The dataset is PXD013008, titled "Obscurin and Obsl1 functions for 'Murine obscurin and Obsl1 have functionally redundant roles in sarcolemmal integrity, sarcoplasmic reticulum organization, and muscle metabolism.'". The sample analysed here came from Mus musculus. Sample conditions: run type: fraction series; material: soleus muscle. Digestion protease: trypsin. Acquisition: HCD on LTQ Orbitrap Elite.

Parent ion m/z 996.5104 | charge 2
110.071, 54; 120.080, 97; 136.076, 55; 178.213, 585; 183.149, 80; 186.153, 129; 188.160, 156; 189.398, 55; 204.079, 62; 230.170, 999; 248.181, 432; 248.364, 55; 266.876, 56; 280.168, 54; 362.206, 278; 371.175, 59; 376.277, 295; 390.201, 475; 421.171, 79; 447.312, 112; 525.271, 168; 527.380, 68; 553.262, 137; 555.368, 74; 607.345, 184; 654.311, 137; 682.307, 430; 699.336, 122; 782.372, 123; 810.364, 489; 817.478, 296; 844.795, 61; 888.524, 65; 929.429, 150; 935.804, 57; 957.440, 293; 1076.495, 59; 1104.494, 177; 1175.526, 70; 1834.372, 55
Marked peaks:
- y1, 376.28
- y2, 447.31
- y3, 607.35
- y5, 817.48
- y6, 888.52
- b1, 390.20
- b2, 553.26
- b3, 682.31
- b4, 810.36
- b5, 957.44
- b6, 1104.49
- b7, 1175.53
- a1, 362.21
- a2, 525.27
- a3, 654.31
- a4, 782.37
- int PIC(cam), 371.18
- int YEQ, 421.17
- F immonium, 120.08
- Y immonium, 136.08
- intact tag, 230.17
Rank 1: (tmt)-C(cam)YEQFFAPIC(cam)AK(tmt), 0.99
Mods: a TMT 6/10/11-plex tag on the N-terminus, carbamidomethylation on C1, carbamidomethylation on C10 and a TMT 6/10/11-plex tag on K12; Matched intensity: 68%; Organism: Mus musculus; Neutral mass: 1991.006 Da